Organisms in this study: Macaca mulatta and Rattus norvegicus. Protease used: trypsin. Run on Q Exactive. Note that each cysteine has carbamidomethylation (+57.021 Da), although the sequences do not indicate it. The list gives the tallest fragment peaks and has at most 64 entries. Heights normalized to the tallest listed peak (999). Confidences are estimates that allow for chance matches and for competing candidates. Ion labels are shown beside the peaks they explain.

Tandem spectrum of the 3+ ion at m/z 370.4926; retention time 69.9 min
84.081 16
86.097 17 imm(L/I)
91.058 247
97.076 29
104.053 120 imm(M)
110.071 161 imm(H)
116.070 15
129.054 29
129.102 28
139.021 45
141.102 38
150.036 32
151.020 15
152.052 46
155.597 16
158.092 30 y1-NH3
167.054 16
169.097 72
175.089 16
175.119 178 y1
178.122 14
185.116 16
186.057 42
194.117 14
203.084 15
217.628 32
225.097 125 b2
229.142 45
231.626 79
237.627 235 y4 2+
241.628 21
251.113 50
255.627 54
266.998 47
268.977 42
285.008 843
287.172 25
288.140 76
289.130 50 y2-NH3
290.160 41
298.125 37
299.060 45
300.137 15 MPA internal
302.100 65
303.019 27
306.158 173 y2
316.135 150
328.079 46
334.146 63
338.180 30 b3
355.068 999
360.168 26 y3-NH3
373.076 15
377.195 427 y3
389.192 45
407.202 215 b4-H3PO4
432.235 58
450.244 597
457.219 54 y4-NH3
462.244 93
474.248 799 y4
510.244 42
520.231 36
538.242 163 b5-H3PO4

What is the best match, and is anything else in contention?
HSIS[+79.9663]MPAMR
Chance of being right: 99%